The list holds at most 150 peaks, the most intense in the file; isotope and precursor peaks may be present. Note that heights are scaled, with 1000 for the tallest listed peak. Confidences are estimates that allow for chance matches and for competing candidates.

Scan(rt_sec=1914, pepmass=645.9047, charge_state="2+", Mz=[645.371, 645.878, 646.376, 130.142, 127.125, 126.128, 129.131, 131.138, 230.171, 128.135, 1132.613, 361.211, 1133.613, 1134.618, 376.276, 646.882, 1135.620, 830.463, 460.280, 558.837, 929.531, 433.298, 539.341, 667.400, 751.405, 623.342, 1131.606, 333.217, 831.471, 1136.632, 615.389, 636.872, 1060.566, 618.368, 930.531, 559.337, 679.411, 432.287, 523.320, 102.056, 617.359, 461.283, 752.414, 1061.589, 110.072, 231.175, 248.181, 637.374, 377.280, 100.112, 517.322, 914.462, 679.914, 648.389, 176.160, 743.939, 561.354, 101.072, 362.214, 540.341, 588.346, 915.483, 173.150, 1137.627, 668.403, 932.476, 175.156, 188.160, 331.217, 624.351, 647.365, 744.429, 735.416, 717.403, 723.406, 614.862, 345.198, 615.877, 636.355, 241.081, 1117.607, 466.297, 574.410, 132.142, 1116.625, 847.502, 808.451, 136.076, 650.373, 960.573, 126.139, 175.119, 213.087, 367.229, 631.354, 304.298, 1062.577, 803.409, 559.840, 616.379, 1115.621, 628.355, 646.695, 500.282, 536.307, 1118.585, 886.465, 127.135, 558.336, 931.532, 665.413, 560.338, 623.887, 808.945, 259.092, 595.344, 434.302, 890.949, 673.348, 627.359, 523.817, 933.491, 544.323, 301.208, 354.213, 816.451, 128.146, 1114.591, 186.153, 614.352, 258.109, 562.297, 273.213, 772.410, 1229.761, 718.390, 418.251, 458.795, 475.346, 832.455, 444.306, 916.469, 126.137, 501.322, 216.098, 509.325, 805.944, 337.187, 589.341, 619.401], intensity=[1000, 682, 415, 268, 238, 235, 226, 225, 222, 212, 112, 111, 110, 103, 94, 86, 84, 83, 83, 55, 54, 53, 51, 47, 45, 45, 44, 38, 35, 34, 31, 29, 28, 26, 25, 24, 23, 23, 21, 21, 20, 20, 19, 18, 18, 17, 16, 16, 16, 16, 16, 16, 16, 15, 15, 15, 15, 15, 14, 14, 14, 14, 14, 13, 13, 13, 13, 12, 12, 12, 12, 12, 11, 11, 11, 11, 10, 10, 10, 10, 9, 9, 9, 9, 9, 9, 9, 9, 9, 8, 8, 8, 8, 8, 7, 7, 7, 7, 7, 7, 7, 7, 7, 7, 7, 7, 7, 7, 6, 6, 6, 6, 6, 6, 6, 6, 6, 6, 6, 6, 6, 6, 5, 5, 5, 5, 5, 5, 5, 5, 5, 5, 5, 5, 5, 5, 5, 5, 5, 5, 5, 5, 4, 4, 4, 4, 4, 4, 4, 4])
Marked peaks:
- y1 +K[TMT6plex], 376.276
- y2 +V, 475.346
- y3 +V, 574.410
- y6 +GTD, 847.502
- y7 +L, 960.573
- b1 +[TMT6plex]-T, 331.217
- b2 +L, 444.306
- b3 +G, 501.322
- b5 +TD, 717.403
- b6 +V, 816.451
- cleaved tag, 230.171
- tag reporter, 126.128
- tag reporter, 126.137
- tag reporter, 127.125
- tag reporter, 127.135
- tag reporter, 128.135
- tag reporter, 129.131
- tag reporter, 130.142
- tag reporter, 131.138
- tag reporter iso1, 132.142
- cleaved tag iso1, 231.175
- y1 iso1, 377.280
Sequence: [TMT6plex]-TLGTDVVK[TMT6plex]
Certainty: 90%
Competing matches: n/a
PTMs: a TMT 6/10/11-plex tag on the N-terminus and a TMT 6/10/11-plex tag on K8; Calculated monoisotopic mass: 1289.7960 Da; Mass error: -0.9 ppm; Matched intensity: 29%; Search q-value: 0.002; Observed mass: 1289.795 Da

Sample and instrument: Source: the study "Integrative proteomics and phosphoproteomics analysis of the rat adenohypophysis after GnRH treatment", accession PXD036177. Sample source (organism): Rattus norvegicus. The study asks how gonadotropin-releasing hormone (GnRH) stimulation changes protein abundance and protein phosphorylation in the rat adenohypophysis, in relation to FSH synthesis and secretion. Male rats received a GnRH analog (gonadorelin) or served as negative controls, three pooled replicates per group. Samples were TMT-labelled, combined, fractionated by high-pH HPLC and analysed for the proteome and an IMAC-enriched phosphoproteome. Conditions of this sample: material: adenohypophysis; multiplexed conditions: negative control and GnRH (gonadorelin) treated. The digest was prepared with trypsin. Acquired on Q Exactive HF with HCD.